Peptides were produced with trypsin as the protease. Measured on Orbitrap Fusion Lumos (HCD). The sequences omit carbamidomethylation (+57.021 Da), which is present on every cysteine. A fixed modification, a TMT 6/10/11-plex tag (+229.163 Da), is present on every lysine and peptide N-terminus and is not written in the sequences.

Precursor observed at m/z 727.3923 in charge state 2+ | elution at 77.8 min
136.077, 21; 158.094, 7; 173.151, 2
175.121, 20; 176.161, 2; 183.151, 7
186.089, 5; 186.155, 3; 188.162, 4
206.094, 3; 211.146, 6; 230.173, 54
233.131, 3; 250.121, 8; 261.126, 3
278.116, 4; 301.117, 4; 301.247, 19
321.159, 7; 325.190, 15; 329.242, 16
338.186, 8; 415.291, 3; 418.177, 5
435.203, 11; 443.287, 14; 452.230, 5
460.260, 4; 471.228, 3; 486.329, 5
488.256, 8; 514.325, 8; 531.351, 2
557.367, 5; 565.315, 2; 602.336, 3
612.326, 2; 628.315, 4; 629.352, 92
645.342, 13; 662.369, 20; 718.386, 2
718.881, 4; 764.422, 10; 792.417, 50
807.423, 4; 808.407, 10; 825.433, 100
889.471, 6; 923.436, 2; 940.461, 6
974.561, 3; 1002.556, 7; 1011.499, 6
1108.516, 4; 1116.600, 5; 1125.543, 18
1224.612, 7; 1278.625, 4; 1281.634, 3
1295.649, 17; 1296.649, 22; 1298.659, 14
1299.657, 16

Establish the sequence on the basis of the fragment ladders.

Charge 2+ and m/z 727.3923 put the neutral mass of the precursor at 1452.770 Da.

Reading the y ions from the C-terminus, with water plus a proton (19.018) as the start:
y1 175.121: +156.103 = R
y2 338.186: +163.065 = Y
y3 452.230: +114.044 = N
y4 565.315: +113.085 = L/I
y5 662.369: +97.054 = P
y6 825.433: +163.064 = Y
y7 940.461: +115.028 = D
y8 1011.499: +71.038 = A
y9 1125.543: +114.044 = N
Going from the last y ion to the whole peptide (MH+): 328.23 = V with the terminal +229.16

Starting from a proton (1.007), the b series reads from the N-terminus:
b1 329.242: +328.235 = V with the terminal +229.16
b2 443.287: +114.045 = N
b3 514.325: +71.038 = A
b4 629.352: +115.027 = D
b5 792.417: +163.065 = Y
b6 889.471: +97.054 = P
b7 1002.556: +113.085 = L/I
b8 1116.600: +114.044 = N
Difference between MH+ less water and the last b ion: 319.17 = a gap that could be R + Y

Match = VNADYPLNYR, mass (calc.) = 1452.756 Da. Note that the steps do not separate L from I.

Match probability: 0.99
Assignments: 136.077 -> imm Y, 158.094 -> y1-NH3, 175.121 -> y1, 183.151 -> internal PL-CO, 186.089 -> internal NA, 211.146 -> internal PL, 230.173 -> cleaved tag, 233.131 -> internal YP-CO, 250.121 -> internal NY-CO, 261.126 -> internal YP, 278.116 -> internal NY, 301.117 -> internal NAD, 301.247 -> a1, 321.159 -> y2-NH3, 325.190 -> internal PLN, 329.242 -> b1, 338.186 -> y2, 415.291 -> a2, 435.203 -> y3-NH3, 443.287 -> b2, 452.230 -> y3, 486.329 -> a3, 488.256 -> internal YPLN, 514.325 -> b3, 565.315 -> y4, 612.326 -> b4-NH3, 629.352 -> b4, 645.342 -> y5-NH3, 662.369 -> y5, 718.386 -> precursor-H2O++, 718.881 -> precursor-NH3++, 764.422 -> a5, 792.417 -> b5, 808.407 -> y6-NH3, 825.433 -> y6, 889.471 -> b6, 923.436 -> y7-NH3, 940.461 -> y7, 974.561 -> a7, 1002.556 -> b7, 1011.499 -> y8, 1108.516 -> y9-NH3, 1116.600 -> b8, 1125.543 -> y9